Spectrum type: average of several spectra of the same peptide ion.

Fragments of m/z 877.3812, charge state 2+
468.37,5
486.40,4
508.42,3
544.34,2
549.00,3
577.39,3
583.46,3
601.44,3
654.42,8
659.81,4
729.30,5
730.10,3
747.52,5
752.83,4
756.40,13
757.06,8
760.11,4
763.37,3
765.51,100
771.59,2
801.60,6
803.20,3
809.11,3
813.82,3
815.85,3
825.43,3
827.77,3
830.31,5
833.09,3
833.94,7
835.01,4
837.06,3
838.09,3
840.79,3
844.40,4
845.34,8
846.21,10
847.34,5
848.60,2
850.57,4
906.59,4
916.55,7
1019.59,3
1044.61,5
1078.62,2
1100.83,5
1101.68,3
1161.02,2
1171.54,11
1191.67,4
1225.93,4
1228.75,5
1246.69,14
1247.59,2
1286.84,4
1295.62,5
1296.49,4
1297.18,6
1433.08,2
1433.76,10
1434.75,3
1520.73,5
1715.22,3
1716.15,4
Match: Q[Gln->pyro-Glu]LPGESDQDFADFSSK [0.99]
Modified residues: cyclisation to pyroglutamate on Q1
Calculated monoisotopic mass: 1752.7479 Da
From protein: Chloroplast stem-loop binding protein of 41 kDa b, chloroplastic (CSP41B, Q9SA52)
Protein positions: 93-108
Protein's organism: Arabidopsis thaliana
Stretches of unproven order: Q1-L2, P3-E5, S6-D7, S15-K16
Labelled peaks: y4 (468.37); b5 (508.42); b6-H2O (577.39); y5 (583.46); y6 (654.42); y14-H2O++ (756.40); y14++ (765.51); y7 (801.60); y8 (916.55); y9 (1044.61); b11 (1171.54); y11 (1246.69); y11 13C (1247.59); b13 (1433.76); b13 13C (1434.75); b14 (1520.73)

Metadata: Sampled organism(s): Arabidopsis thaliana. Precursor fragmentation: CID. MS2 resolution: low (0.5 m/z tolerance).